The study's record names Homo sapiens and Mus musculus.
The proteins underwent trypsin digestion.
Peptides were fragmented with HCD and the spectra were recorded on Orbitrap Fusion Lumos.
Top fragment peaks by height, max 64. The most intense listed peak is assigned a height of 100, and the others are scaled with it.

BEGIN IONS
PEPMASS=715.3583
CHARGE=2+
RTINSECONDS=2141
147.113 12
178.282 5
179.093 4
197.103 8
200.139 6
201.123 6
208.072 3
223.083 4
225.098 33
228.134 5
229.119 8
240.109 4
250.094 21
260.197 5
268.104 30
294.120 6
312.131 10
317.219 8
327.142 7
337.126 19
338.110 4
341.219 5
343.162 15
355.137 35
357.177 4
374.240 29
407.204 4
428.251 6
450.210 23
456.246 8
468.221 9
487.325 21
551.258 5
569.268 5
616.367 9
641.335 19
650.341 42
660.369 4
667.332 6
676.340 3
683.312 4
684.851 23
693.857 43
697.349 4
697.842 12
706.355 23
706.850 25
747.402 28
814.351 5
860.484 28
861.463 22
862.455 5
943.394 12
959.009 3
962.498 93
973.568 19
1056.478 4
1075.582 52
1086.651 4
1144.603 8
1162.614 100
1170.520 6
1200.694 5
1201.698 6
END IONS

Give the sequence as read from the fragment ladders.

For the precursor at m/z 715.3583 in charge state 2+, the neutral mass is 1428.702 Da.

Reading from the C-terminal end, the y series starts at water plus a proton (19.018):
y1 147.113: +128.095 = K
y2 260.197: +113.084 = L/I
y3 317.219: +57.022 = G
y4 374.240: +57.021 = G
y5 487.325: +113.085 = L/I
y6 616.367: +129.042 = E
y7 747.402: +131.035 = M
y9 962.498: +215.096 = a gap that may be N + T, or Q + S (this step gives no order)
y10 1075.582: +113.084 = L/I
y11 1162.614: +87.032 = S
MH+ exceeds the last y ion by 267.10, corresponding to a gap that this step does not resolve

The b series goes from the N-terminus, and its starting value is a proton (1.007):
b? 268.104: +267.097 = a gap that this step does not resolve
b? 355.137: +87.033 = S
b? 468.221: +113.084 = L/I
b? 569.268: +101.047 = T
b? 683.312: +114.044 = N
b? 814.351: +131.039 = M
b? 943.394: +129.043 = E
b? 1056.478: +113.084 = L/I
b? 1170.520: +114.042 = a gap consistent with N, or G + G
Difference between MH+ less water and the last b ion: 241.18 = a gap that may be K + L/I (this step gives no order)

Putting the steps together: <267.097>SLTNMELGGLK. This is not a full sequence. L = Leu or Ile.

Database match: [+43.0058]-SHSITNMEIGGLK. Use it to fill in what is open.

[+43.0058]-SH weighs 267.097, for the gap of 267.097.
The whole peptide comes to 1428.703 Da, against 1428.702 measured.

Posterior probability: 90%
Fragment ions: 1162.614 = y11, 962.498 = y9, 1075.582 = y10, 650.341 = y12^2, 355.137 = b3, 225.098 = int HS, 268.104 = b2, 374.240 = y4, 747.402 = y7, 706.850 = precursor-17^2, 706.355 = precursor-18^2, 450.210 = b4-18, 487.325 = y5, 250.094 = b2-18, 337.126 = b3-18, 641.335 = y12-18^2, 943.394 = b8, 147.113 = y1, 468.221 = b4, 616.367 = y6, 1144.603 = y11-18, 197.103 = int HS-28, 317.219 = y3, 327.142 = a3, 201.123 = int SI, 1170.520 = b11, 228.134 = int IGG, 569.268 = b5, 260.197 = y2, 341.219 = int IGGL, 814.351 = b7, 551.258 = b5-18, 1056.478 = b9, 683.312 = b6, 240.109 = a2, 357.177 = int EIGG